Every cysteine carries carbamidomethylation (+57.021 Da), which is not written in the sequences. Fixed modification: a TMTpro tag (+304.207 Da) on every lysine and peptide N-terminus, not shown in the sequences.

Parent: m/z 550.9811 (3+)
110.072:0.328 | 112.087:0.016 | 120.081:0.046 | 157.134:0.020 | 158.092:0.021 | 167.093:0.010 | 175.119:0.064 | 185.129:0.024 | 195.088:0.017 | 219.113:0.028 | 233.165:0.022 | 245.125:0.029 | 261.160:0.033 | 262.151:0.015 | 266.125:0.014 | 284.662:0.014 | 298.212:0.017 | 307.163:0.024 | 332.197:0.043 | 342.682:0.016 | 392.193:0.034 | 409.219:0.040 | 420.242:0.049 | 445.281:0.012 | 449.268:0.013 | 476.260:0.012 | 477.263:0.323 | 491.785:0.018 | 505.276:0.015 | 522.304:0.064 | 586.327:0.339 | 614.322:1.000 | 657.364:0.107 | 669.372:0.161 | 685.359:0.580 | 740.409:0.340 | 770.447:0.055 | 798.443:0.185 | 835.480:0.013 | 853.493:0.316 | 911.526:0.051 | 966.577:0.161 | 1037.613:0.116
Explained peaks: y_1 = 175.12 | y_2 = 262.15 | y_3 = 409.22 | y_4 = 522.30 | y_5 = 669.37 | y_6 = 740.41 | y_7 = 853.49 | y_8 = 966.58 | y_9 = 1037.61 | b_1 = 420.24 | b_2 = 477.26 | b_3 = 614.32 | b_4 = 685.36 | b_5 = 798.44 | b_6 = 911.53 | b_7++ = 491.79 | y_1-NH3 = 158.09 | y_2-NH3 = 245.13 | y_3-NH3 = 392.19 | y_4-NH3 = 505.28 | y_7-H2O = 835.48 | a_2 = 449.27 | a_3 = 586.33 | a_4 = 657.36 | a_5 = 770.45 | internal AL-CO = 157.13 | internal GH-CO = 167.09 | internal AL = 185.13 | internal GH = 195.09 | internal AF = 219.11 | internal FL-CO = 233.17 | internal FL = 261.16 | internal GHA = 266.13 | internal ALL = 298.21 | internal LAF = 332.20 | internal LLAF = 445.28 | imm H = 110.07 | imm R-NH3 = 112.09 | imm F = 120.08
Top hit: N[Deamidated]GHALLAFLFSR
Reliability: 99%
Other candidates: nothing close
Molecular formula: C71[13C]7H120N18[15N]2O19 | Theoretical neutral mass: 1649.9214 Da | Precursor mass error: +0.0 ppm | Bond coverage: 11 of 11 | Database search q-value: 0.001 | Protein match: Protein TANC1-like (LOC103060827, A0A9F5N6F2) | Location: 843-854 | Precursor neutral mass: 1649.921 Da | Order not shown by the fragments: none

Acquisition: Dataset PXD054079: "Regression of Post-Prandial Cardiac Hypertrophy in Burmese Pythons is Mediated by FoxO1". Origin (species): Python bivittatus. Sample details: material: heart ventricle tissue; mixed: pooled feeding timepoints (TMT multiplex). The digest was prepared with trypsin. For these measurements the instrument was Q Exactive HF-X. Multiply charged fragments may be listed at their singly charged m/z, since the data were charge-deconvoluted.